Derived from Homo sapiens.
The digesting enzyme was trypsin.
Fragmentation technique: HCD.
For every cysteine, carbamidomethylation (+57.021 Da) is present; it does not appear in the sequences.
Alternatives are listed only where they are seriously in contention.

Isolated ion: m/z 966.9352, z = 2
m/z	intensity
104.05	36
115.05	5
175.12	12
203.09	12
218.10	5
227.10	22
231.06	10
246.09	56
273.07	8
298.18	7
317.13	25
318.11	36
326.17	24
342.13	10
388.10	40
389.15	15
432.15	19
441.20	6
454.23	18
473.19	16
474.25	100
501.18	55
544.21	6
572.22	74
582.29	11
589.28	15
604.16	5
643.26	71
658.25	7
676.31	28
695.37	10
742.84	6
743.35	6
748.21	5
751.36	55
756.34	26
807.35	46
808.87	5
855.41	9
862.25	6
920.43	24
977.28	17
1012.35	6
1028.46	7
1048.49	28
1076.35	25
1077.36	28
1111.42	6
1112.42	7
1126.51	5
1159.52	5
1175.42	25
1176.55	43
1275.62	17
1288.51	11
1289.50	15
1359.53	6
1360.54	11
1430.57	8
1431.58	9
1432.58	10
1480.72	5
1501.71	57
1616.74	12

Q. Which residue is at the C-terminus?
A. Arginine (R).

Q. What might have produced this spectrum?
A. (+43.01)-AMADPEVQQIMSDPAMR [secure]

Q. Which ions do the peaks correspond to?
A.
| m/z | ion |
|---|---|
| 104.05 | Imm-M |
| 115.05 | b1 |
| 175.12 | y1 |
| 203.09 | int MA |
| 218.10 | a2 |
| 227.10 | int PE |
| 246.09 | b2 |
| 317.13 | b3 |
| 318.11 | int MAD |
| 326.17 | int PEV |
| 342.13 | int DPE |
| 432.15 | b4 |
| 441.20 | int DPEV |
| 454.23 | int PEVQ |
| 474.25 | y4 |
| 582.29 | int PEVQQ |
| 589.28 | y5 |
| 658.25 | b6 |
| 676.31 | y6 |
| 695.37 | int PEVQQI |
| 742.84 | y13-NH3++ |
| 743.35 | y13-NH3++ M+1 |
| 751.36 | y13++ |
| 807.35 | y7 |
| 808.87 | y14++ |
| 920.43 | y8 |
| 1048.49 | y9 |
| 1126.51 | b10 |
| 1159.52 | y10-NH3 |
| 1176.55 | y10 |
| 1275.62 | y11 |
| 1501.71 | y13 |
| 1616.74 | y14 |

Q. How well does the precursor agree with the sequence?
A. The deviation from the calculated m/z of 966.9343 is +1.0 ppm.

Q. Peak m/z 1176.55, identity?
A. The identity of the m/z 1176.55 peak is y10: the last 10 residues (QQIMSDPAMR), charge 1+.

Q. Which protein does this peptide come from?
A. Stress-induced-phosphoprotein 1 (STIP1, P31948), residues 489 to 505.